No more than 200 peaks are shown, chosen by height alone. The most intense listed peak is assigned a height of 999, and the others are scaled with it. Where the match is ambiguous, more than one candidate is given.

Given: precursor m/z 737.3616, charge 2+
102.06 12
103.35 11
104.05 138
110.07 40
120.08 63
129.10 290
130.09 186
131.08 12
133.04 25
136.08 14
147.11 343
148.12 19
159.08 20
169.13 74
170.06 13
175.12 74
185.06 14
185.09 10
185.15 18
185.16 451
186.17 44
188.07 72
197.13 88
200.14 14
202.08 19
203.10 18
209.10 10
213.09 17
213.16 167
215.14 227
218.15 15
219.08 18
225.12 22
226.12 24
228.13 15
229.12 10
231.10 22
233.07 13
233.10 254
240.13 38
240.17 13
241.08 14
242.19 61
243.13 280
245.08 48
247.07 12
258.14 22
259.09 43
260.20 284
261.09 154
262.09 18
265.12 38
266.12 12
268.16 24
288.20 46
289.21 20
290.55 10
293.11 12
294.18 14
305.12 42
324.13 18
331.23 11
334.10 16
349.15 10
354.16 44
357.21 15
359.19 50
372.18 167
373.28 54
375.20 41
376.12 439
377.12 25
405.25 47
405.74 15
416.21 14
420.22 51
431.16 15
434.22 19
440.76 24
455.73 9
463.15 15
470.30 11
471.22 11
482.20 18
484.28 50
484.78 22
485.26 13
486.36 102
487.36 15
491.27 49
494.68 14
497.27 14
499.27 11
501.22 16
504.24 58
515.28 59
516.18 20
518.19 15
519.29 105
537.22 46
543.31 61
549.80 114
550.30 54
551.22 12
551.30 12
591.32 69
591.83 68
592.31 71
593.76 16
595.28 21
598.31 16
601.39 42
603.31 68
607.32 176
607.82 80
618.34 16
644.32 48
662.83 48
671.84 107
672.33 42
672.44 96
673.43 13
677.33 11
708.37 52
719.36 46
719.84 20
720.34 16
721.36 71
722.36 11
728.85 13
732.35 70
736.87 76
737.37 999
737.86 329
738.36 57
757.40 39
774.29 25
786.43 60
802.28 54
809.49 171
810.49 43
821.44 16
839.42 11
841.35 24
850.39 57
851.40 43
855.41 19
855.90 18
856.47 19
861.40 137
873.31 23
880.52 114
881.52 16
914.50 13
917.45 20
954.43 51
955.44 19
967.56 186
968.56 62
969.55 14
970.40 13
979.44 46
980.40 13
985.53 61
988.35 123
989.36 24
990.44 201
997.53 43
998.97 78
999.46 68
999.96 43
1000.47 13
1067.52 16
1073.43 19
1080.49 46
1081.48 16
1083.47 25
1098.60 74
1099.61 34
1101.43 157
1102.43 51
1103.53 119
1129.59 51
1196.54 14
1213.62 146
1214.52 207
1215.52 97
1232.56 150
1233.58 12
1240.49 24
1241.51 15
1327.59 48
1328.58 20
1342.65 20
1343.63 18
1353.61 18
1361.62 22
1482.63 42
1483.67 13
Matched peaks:
b3+ 376.12
y1+ 147.11
y1-H2O+ 129.10
y2+ 260.20
a2+ 233.10
b11+ 1214.52
y1-NH3+ 130.09
y9+ 967.56
y11++ 607.32
y7+ 809.49
b10+ 1101.43
b2+ 261.09
y11+ 1213.62
imm. M 104.05
b9+ 988.35
y8+ 880.52
y10++ 549.80
y12++ 671.84
y4+ 486.36
b11+ M+1 1215.52
y6+ 672.44
y11++ M+1 607.82
y10+ 1098.60
y9+ M+1 968.56
y2-H2O+ 242.19
y10++ M+1 550.30
y3+ 373.28
b7+ 802.28
b10+ M+1 1102.43
y9++ 484.28
b12+ 1327.59
y12-H2O++ 662.83
internal ED 245.08
y7++ 405.25
y7+ M+1 810.49
y5+ 601.39
imm. H 110.07
a7+ 774.29
b9+ M+1 989.36
y8++ 440.76
b8+ 873.31
y9++ M+1 484.78
internal SA 159.08
y12+ 1342.65
a10+ 1073.43
y1+ M+1 148.12
internal HAD 324.13
internal MS 219.08
internal DMS 334.10
y8+ M+1 881.52
y11-H2O++ 598.31
internal EDMS 463.15
y4+ M+1 487.36
y9+ M+2 969.55
b9++ 494.68
prec-NH3++ 728.85
internal SA-CO 131.08
internal DM 247.07
imm. E 102.06
b10++ 551.22
internal DL 229.12
internal AH 209.10
Match: MEDMSAHADLLLK, very likely
Chemical formula: C62H104N16O21S2 | Precursor mass error: +5.6 ppm | Share of listed intensity explained: 42% | Bond coverage: 12 of 12

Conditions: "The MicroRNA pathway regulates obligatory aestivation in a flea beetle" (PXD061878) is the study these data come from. The biological source of the sample is Psylliodes chrysocephalus. Experimental condition: material: whole body, adult females (pool of 4). For digestion, trypsin was used. Instrument: Q Exactive, HCD.